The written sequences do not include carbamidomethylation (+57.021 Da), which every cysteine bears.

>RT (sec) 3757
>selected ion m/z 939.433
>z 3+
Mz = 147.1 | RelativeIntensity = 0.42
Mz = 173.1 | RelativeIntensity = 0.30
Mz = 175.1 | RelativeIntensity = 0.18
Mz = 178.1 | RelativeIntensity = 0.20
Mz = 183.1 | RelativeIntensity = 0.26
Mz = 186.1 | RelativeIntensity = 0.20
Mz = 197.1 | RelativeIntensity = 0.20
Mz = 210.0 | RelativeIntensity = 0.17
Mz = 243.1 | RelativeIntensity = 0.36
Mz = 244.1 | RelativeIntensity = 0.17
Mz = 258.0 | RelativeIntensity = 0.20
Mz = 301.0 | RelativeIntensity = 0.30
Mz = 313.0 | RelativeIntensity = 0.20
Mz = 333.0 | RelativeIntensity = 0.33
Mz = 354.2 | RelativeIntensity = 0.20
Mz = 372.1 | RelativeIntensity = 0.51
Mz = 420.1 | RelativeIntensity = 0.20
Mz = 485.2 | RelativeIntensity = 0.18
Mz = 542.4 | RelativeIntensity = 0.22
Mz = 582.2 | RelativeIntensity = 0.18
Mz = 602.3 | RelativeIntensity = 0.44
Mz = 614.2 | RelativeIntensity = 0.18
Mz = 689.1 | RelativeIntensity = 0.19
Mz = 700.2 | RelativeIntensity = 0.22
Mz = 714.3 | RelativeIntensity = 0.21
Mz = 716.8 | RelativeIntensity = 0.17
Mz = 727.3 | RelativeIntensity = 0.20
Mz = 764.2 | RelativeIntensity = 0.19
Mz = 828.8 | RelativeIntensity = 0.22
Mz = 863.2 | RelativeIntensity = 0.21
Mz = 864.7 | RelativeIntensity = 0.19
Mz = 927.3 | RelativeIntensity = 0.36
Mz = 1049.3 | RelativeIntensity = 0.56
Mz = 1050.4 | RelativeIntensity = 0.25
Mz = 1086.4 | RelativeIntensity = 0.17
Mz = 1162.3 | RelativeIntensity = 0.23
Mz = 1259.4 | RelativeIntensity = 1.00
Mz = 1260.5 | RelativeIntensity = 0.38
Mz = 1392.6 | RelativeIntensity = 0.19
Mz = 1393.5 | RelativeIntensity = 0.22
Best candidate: DGQALELADSTQTQVPLGEDGQDDWK
Match confidence: 90%
PTMs: none
Molecular formula: C118H182N32O48
Theoretical neutral mass: 2815.2784 Da
Intensity explained: 52%
Bond coverage: 12 of 25
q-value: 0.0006
Precursor neutral mass: 2815.277 Da
Stretches of unproven order: D1-G2, A8-V15, G18-E19, D20-D24
Marked peaks: 147.1 = y1, 333.0 = y2, 863.2 = y7, 1049.3 = y9, 1162.3 = y10, 582.2 = y10²⁺, 1259.4 = y11, 173.1 = b2, 301.0 = b3, 372.1 = b4, 485.2 = b5, 243.1 = b5²⁺, 614.2 = b6, 727.3 = b7, 1050.4 = y9 M+1, 1260.5 = y11 M+1

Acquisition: Peptides were produced with trypsin as the protease. Method used for fragmentation: HCD. The fragment scans are low resolution (about ±0.5 m/z).